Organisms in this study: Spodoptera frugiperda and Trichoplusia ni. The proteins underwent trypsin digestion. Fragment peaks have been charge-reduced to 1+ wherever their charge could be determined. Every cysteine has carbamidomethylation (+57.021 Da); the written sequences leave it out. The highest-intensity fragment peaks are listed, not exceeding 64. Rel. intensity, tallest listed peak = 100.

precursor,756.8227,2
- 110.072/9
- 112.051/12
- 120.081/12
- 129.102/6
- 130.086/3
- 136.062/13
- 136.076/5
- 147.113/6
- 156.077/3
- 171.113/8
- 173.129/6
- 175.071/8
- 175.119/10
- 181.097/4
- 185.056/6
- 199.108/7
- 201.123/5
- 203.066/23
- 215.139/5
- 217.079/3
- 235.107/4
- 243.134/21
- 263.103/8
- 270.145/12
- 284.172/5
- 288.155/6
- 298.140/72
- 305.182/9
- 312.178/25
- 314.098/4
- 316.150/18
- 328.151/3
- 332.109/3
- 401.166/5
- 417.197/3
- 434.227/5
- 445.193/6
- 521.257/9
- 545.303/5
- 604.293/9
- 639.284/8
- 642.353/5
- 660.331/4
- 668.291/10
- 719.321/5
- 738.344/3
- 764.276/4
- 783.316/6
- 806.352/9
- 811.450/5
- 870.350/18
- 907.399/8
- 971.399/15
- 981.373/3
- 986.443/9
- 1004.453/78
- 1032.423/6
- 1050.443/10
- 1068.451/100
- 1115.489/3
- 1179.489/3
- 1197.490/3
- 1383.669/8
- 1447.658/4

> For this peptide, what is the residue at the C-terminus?
K (lysine).

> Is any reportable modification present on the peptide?
Yes. What should be reported: deamidation on N1 and oxidation on M9.

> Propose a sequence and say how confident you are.
N[+0.9840]SLEPTSDM[+15.9949]SEGTK
Match probability: 0.99

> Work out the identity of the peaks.
129.102 y1-H2O | 130.086 y1-NH3 | 147.113 y1 | 171.113 internal PT-CO | 173.129 internal SL-CO | 175.071 a2 | 181.097 internal PT-H2O | 185.056 b2-H2O | 199.108 internal PT | 201.123 internal SL | 203.066 b2 | 215.139 internal LE-CO | 243.134 internal LE | 288.155 a3 | 298.140 b3-H2O | 305.182 y3 | 316.150 b3 | 328.151 internal EPT | 401.166 internal PTSD | 417.197 y4-NH3 | 434.227 y4 | 445.193 b4 | 521.257 y5 | 604.293 y6-CH4SO | 668.291 y6 | 719.321 y7-CH4SO | 783.316 y7 | 806.352 y8-CH4SO | 870.350 y8 | 907.399 y9-CH4SO | 971.399 y9 | 1004.453 y10-CH4SO | 1050.443 y10-H2O | 1068.451 y10 | 1179.489 y11-H2O | 1197.490 y11

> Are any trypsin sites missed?
No missed sites.

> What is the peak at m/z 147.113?
The ion observed at m/z 147.113 is y1. It represents the last residue (K), charge 1+.

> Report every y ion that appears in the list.
y1, y3, y4, y5, y6, y7, y8, y9, y10 and y11.

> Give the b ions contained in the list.
b2, b3 and b4.